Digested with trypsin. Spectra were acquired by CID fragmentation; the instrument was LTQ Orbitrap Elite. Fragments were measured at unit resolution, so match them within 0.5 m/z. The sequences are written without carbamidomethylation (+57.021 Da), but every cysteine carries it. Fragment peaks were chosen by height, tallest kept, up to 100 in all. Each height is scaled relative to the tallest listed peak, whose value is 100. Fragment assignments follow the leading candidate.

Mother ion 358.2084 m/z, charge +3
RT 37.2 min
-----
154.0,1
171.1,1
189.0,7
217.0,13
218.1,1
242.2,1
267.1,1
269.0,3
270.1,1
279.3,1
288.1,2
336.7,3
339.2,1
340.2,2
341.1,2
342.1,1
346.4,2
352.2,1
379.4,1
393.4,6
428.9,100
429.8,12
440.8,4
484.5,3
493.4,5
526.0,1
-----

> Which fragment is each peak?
[(428.9, "y7++"), (493.4, "y8++ +E"), (217.0, "b2 +SE"), (440.8, "b8-H2O++"), (189.0, "a2")]

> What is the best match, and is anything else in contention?
SEAIRDILR (confident, 99%)